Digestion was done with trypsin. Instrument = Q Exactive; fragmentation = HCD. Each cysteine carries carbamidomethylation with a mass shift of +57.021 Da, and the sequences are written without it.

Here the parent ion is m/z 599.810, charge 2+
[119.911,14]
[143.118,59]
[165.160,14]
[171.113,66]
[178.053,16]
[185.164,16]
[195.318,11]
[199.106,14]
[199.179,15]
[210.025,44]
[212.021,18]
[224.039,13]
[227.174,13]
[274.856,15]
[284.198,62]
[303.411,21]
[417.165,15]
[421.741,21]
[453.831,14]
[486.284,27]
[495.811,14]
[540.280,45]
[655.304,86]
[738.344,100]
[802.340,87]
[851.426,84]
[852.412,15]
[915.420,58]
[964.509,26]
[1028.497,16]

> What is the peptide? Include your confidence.
1. GLLLM[Oxidation]DTTYR, 0.99

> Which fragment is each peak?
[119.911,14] [n/a]
[143.118,59] [a2]
[165.160,14] [n/a]
[171.113,66] [b2]
[178.053,16] [n/a]
[185.164,16] [n/a]
[195.318,11] [n/a]
[199.106,14] [n/a]
[199.179,15] [int LL-CO]
[210.025,44] [n/a]
[212.021,18] [n/a]
[224.039,13] [n/a]
[227.174,13] [int LL]
[274.856,15] [n/a]
[284.198,62] [b3]
[303.411,21] [n/a]
[417.165,15] [n/a]
[421.741,21] [n/a]
[453.831,14] [n/a]
[486.284,27] [n/a]
[495.811,14] [n/a]
[540.280,45] [y4]
[655.304,86] [y5]
[738.344,100] [y6-CH4SO]
[802.340,87] [y6]
[851.426,84] [y7-CH4SO]
[852.412,15] [n/a]
[915.420,58] [y7]
[964.509,26] [y8-CH4SO]
[1028.497,16] [y8]

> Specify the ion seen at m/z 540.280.
It is y4 at m/z 540.280: the last 4 residues (TTYR), charge 1+.

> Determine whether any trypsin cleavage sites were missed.
It has none.

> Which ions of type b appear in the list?
b2 and b3.

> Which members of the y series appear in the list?
y4, y5, y6, y7 and y8.